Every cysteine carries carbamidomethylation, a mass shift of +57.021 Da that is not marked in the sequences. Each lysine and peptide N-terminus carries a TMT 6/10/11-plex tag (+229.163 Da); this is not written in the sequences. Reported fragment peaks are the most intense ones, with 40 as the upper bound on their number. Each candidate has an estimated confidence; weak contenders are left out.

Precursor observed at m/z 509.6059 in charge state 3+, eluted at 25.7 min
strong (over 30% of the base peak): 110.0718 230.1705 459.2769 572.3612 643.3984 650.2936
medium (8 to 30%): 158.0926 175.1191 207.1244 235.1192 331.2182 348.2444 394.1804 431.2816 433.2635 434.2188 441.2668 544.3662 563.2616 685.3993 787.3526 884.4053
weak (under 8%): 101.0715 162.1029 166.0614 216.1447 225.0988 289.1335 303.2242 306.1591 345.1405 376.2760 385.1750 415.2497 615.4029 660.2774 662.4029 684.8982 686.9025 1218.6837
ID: TQLAPHSEQMR
Confidence in the match: 99%
Mods: only the fixed ones
Elemental formula: C61[13C]4H108N19[15N]O20S
Calculated mass: 1525.7874 Da
Mass error: +5.5 ppm
Matched intensity: 86%
Backbone bonds with an ion: 10 of 10
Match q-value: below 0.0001
Protein match: Apolipoprotein A-I (Apoa1, Q00623)
Protein positions: 184-194
Precursor neutral mass: 1525.796 Da
Stretches of unproven order: none
Interpreted peaks: 101.0715 immonium Q, 110.0718 immonium H, 158.0926 y1-NH3, 175.1191 y1, 207.1244 int. PH-CO, 225.0988 int. HS, 230.1705 tag ion, 235.1192 int. PH, 289.1335 y2-NH3, 303.2242 a1, 306.1591 y2, 331.2182 b1, 345.1405 int. SEQ, 385.1750 y6-H2O^2+, 394.1804 y6^2+, 431.2816 a2, 434.2188 y3, 441.2668 b2-H2O, 459.2769 b2, 544.3662 a3, 563.2616 y4, 572.3612 b3, 615.4029 a4, 643.3984 b4, 650.2936 y5, 787.3526 y6, 884.4053 y7

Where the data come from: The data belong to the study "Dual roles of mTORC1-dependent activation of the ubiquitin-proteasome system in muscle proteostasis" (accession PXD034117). Species: Mus musculus. Experimental condition: material: skeletal muscle. For digestion, trypsin was used. Instrument used: Q Exactive HF.